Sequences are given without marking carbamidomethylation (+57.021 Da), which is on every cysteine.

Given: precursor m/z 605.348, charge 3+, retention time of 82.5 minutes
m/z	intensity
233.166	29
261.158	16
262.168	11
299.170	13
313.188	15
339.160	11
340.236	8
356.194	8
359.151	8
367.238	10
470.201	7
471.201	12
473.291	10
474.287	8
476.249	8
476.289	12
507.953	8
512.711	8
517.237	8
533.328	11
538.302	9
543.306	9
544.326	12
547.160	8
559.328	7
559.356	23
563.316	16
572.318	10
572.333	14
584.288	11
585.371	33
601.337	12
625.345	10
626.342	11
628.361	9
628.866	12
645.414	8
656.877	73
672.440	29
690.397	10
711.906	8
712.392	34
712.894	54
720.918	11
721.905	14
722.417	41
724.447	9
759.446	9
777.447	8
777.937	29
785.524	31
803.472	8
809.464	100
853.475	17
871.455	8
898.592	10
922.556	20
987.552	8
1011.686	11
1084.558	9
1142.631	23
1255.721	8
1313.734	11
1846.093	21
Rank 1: LFLQGLGYISHLSIPR (99%)
Mods: none | Elemental formula: C86H136N22O21 | Monoisotopic mass: 1813.0250 Da | Bond coverage: 9 of 15 | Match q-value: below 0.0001 | Measured neutral mass: 1813.022 Da
Labelled peaks: 585.371: y5; 722.417: y6 +H; 809.464: y7 +S; 922.556: y8 +I; 543.306: y9(2+) +Y; 1142.631: y10 +G; 1255.721: y11 +L; 628.361: y11(2+); 656.877: y12(2+) +G; 777.447: y14(2+) +LQ; 261.158: b2 +LF; 559.328: b5 +LQG; 563.316: y10-NH3(2+); 711.906: y13-H2O(2+); 712.392: b7-NH3; 987.552: b9-H2O; 233.166: a2; 299.170: int. LQG; 356.194: int. QGLG; 628.866: y11(2+) 13C

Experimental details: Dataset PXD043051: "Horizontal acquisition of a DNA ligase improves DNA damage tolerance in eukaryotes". Sample origin: Adineta vaga. Sample conditions: material: whole animal soluble protein extract. The peptides result from digestion with trypsin. Instrument of acquisition: timsTOF Pro.